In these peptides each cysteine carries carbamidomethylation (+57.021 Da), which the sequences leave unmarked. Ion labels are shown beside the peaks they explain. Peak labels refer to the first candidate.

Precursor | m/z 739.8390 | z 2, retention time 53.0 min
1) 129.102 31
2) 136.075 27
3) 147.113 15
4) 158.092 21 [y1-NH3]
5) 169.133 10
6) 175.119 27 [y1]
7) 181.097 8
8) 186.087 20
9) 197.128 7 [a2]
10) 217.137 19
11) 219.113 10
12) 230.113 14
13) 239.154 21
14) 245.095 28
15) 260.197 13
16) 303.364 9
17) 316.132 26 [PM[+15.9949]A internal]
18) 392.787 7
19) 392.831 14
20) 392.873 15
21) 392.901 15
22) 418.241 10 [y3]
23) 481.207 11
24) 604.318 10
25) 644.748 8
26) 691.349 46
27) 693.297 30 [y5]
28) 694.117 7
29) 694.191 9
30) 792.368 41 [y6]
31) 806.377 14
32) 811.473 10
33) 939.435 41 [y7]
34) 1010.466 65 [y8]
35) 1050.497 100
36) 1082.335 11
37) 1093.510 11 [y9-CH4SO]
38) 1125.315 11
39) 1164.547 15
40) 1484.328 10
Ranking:
- [-17.0265]-QIPM[+15.9949]AFVCDKDR, probability 0.99
PTMs: cyclisation to pyroglutamate on the N-terminus and oxidation on M4
Molecular formula: C63H99N17O20S2
Theoretical neutral mass: 1477.6694 Da
Mass error: -4.0 ppm
Matched intensity: 34%
Precursor neutral mass: 1477.663 Da

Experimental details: Taxonomy: Schistosoma mansoni. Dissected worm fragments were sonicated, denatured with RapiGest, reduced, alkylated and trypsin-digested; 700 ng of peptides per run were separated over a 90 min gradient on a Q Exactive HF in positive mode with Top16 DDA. Conditions of this sample: material: esophageal fragment of adult worm; time: adult, 45 days after mouse infection. Proteolytic enzyme: trypsin. The data come from Q Exactive HF.